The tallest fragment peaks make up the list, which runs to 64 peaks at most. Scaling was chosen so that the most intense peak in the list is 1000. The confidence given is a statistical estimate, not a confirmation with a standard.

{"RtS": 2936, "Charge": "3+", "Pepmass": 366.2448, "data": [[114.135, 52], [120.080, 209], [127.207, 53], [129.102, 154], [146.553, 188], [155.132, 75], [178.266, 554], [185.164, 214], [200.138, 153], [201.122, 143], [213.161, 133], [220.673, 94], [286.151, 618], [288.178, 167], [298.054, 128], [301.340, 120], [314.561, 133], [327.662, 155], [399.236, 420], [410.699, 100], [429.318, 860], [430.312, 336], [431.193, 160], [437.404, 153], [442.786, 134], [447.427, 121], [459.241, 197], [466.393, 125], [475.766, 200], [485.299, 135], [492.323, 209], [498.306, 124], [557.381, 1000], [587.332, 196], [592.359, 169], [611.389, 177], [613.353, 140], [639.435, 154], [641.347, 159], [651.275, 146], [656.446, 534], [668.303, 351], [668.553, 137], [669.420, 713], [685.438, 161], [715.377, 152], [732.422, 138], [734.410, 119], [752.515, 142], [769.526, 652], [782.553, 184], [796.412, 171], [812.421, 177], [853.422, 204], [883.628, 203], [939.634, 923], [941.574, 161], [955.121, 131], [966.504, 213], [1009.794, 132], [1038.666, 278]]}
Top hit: IVAKQVLLGR
Confidence: very high
Alternative assignments: none
Modifications: none | Formula: C50H93N15O12 | Precursor error: -0.2 ppm | Cleavages seen: 7 of 9 | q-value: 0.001 | Protein's organism: Homo sapiens | Neutral mass: 1095.713 Da | Residues the ladder does not order: A3-K4, L8-G9
Fragment matches: a2 185.16; b2 213.16; c4 429.32; y8++ 442.79; y9++ 492.32; y5 557.38; c6 656.45; z6 669.42; y6 685.44; b7 752.52; c7 769.53; c9 939.63

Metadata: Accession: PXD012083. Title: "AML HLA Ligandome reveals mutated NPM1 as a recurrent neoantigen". The material is from Homo sapiens. The sample: clinical group: acute myeloid leukemia; extract: HLA-bound peptides (immunoprecipitation). Enzyme: none (no digestion step). Ion dissociation was performed by EThcD.